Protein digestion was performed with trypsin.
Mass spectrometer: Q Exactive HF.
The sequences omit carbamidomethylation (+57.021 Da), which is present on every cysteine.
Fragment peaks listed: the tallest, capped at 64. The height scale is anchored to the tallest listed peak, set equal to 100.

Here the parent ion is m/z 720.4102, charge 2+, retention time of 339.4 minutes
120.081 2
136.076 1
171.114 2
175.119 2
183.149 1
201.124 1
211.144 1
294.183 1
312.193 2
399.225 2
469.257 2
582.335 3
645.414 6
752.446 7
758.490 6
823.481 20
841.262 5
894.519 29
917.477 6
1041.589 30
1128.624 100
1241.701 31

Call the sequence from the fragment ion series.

The precursor at m/z 720.4102 with charge 2+ has a neutral mass of 1438.806 Da.

y series | from C-terminus | start H2O + H+ (19.018):
y1 175.119: +156.101 = R
y3 469.257: +294.138 = maybe F + F
y4 582.335: +113.078 = L/I
y6 752.446: +170.111 = a gap, perhaps A + V, or G + L/I
y7 823.481: +71.035 = A
y8 894.519: +71.038 = A
y9 1041.589: +147.070 = F
y10 1128.624: +87.035 = S
y11 1241.701: +113.077 = L/I
The last y ion falls 198.11 short of MH+, which corresponds to a gap, perhaps P + T

b series, N-terminal residue first, counted from a proton (1.007):
b? 312.193: +311.186 = a gap (residues unknown)
b? 399.225: +87.032 = S

Putting the steps together: <gap 198.11>LSFAA<gap 170.111>L<gap 294.138>R. This is not a full sequence. Mass does not tell L from I, so L stands for either.

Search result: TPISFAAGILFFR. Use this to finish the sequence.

198.11: TP, 198.100 by calculation
170.111: GI, 170.106 by calculation
294.138: FF, 294.137 by calculation
Calculated mass 1438.797 Da; observed 1438.806 Da.

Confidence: 0.99
Interpreted peaks:
120.081 immonium F
171.114 a2
175.119 y1
183.149 int(PI-CO)
201.124 int(IS)
211.144 int(PI)
294.183 b3-H2O
312.193 b3
399.225 b4
469.257 y3
582.335 y4
752.446 y6
823.481 y7
894.519 y8
1041.589 y9
1128.624 y10
1241.701 y11